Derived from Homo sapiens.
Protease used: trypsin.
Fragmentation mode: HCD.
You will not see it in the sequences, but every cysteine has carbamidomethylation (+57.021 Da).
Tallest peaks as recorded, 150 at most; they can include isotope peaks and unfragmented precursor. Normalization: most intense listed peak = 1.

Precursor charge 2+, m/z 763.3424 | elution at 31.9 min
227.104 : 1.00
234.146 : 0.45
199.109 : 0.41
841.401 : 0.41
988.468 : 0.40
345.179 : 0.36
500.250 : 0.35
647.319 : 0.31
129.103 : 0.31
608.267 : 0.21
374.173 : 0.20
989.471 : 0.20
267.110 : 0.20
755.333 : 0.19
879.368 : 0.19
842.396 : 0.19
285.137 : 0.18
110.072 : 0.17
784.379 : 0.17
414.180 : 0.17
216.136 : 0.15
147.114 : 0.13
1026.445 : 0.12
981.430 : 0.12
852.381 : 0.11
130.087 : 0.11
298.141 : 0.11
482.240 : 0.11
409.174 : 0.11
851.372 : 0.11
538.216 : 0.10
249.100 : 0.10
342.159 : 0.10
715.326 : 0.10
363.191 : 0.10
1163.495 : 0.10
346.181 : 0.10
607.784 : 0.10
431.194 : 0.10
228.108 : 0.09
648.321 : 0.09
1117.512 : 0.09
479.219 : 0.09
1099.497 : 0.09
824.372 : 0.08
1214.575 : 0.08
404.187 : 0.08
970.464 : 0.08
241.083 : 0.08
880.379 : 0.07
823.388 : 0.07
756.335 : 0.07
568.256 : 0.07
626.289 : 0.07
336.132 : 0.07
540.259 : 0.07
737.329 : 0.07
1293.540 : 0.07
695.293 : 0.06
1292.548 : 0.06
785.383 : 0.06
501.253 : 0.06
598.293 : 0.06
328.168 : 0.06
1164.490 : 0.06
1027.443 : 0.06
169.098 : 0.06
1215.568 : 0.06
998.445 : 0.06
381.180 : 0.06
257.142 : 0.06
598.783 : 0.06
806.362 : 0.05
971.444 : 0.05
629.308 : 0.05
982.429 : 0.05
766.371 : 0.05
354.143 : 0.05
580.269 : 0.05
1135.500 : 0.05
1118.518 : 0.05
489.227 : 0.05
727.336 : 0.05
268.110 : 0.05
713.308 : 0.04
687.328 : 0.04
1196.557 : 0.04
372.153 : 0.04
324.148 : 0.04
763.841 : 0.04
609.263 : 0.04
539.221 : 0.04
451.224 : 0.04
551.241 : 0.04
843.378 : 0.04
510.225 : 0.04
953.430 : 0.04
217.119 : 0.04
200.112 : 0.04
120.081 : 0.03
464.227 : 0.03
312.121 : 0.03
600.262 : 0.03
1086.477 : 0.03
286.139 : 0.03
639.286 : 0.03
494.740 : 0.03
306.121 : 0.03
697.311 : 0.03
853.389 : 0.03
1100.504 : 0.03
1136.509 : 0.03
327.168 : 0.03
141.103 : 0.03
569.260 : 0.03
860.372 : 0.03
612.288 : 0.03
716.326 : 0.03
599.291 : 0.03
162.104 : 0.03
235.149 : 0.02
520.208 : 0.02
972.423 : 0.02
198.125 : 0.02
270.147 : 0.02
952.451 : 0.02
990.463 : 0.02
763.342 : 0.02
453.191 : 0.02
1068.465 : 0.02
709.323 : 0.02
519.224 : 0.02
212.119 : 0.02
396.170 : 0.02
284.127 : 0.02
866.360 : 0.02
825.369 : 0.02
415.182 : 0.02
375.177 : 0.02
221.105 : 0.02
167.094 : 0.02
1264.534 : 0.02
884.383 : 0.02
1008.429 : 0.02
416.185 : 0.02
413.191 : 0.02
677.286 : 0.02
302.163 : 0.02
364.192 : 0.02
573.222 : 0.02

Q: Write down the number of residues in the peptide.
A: 13 residues in total.

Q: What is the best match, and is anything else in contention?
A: (-17.03)-QEAPEFGHFHESK, very high

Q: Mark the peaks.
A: imm H = 110.072, imm F = 120.081, y1-H2O = 129.103, y1-NH3 = 130.087, internal AP-CO = 141.103, y1 = 147.114, internal AP = 169.098, internal PE-CO = 199.109, internal PE-CO 13C = 200.112, y2-H2O = 216.136, y2-NH3 = 217.119, internal PE = 227.104, internal PE 13C = 228.108, y2 = 234.146, y2 13C = 235.149, b2 = 241.083, internal HE-H2O = 249.100, internal HF-CO = 257.142, internal HE = 267.110, internal HE 13C = 268.110, a3 = 284.127, internal HF = 285.137, internal HF 13C = 286.139, internal EAP = 298.141, b3 = 312.121, internal HES-H2O = 336.132, internal FGH = 342.159, y3-H2O = 345.179, y3-H2O 13C = 346.181, internal HES = 354.143, y3 = 363.191, y3 13C = 364.192, internal PEF = 374.173, internal PEF 13C = 375.177, a4 = 381.180, internal FHE-H2O = 396.170, b4 = 409.174, internal FHE = 414.180, internal FHE 13C = 415.182, internal PEFG = 431.194, internal GHFH = 479.219, y4-H2O = 482.240, internal FGHF = 489.227, y8^2+ = 494.740, y4 = 500.250, y4 13C = 501.253, a5 = 510.225, b5-H2O = 520.208, b5 = 538.216, b5 13C = 539.221, internal HFHE = 551.241, internal PEFGH = 568.256, internal PEFGH 13C = 569.260, y10-H2O^2+ = 598.783, y10^2+ = 607.784, y5-H2O = 629.308, y5 = 647.319, y5 13C = 648.321, internal PEFGHF = 715.326, internal PEFGHF 13C = 716.326, precursor^2+ = 763.342, y6-H2O = 766.371, y6 = 784.379, y6 13C = 785.383, y7-H2O = 823.388, y7-NH3 = 824.372, y7-NH3 13C = 825.369, y7 = 841.401, a8 = 851.372, a8 13C = 852.381, a8 13C2 = 853.389, b8 = 879.368, b8 13C = 880.379, y8-H2O = 970.464, y8-NH3 = 971.444, y8 = 988.468, y8 13C = 989.471, a9 = 998.445, b9-H2O = 1008.429, b9 = 1026.445, b9 13C = 1027.443, y9-H2O = 1099.497, y9-H2O 13C = 1100.504, y9 = 1117.512, y9 13C = 1118.518, a10 = 1135.500, a10 13C = 1136.509, b10 = 1163.495, b10 13C = 1164.490, y10-H2O = 1196.557, y10 = 1214.575, y10 13C = 1215.568, b11 = 1292.548, b11 13C = 1293.540